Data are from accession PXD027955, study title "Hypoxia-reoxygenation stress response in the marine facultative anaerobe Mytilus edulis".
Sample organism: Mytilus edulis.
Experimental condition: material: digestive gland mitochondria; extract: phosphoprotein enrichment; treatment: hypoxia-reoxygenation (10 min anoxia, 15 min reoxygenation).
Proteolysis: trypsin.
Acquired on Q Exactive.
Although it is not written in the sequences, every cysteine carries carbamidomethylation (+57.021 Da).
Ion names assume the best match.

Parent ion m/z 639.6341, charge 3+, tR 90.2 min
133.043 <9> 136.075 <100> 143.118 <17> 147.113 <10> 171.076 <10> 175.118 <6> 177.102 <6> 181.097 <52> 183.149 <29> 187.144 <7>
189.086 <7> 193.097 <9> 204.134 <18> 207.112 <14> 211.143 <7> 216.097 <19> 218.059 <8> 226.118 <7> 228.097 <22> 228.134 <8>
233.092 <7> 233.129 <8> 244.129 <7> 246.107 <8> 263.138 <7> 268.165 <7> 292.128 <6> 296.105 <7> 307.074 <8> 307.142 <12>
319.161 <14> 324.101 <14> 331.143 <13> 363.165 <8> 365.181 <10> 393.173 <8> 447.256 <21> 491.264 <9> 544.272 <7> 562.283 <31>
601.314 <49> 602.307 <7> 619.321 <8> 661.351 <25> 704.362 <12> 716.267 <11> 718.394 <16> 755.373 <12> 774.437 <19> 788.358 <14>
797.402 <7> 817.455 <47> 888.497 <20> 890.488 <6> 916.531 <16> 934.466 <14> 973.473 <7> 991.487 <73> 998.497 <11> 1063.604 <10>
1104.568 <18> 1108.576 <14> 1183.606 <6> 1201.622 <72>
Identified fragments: 133.043 (imm(C(cam))), 136.075 (imm(Y)), 147.113 (y_1+), 171.076 (internal-ST-H2O), 183.149 (internal-PI-CO), 189.086 (internal-ST), 204.134 (y_2+), 211.143 (internal-PI), 218.059 (internal-GC), 228.097 (internal-STG-H2O), 244.129 (internal-DK), 246.107 (internal-STG), 268.165 (internal-PIG), 296.105 (a_2+), 319.161 (y_3+), 324.101 (b_2+), 331.143 (internal-IGC), 447.256 (y_4+), 544.272 (y_5-H2O+), 562.283 (y_5+), 601.314 (y_11++), 661.351 (y_6+), 716.267 (b_6+), 774.437 (y_7+), 797.402 (y_15++), 934.466 (y_8+), 973.473 (y_9-H2O+), 991.487 (y_9+), 1104.568 (y_10+), 1183.606 (y_11-H2O+), 1201.622 (y_11+)
Suggested sequence: YCSTGFPIGCLVDKDGK 99%
Elemental formula: C83H129N21O27S2 | Theoretical neutral mass: 1915.8808 Da | Mass error: -0.2 ppm | Intensity explained: 61% | Backbone bonds with an ion: 12 of 16 | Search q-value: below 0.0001 | Order not shown by the fragments: Y1-C2, S3-F6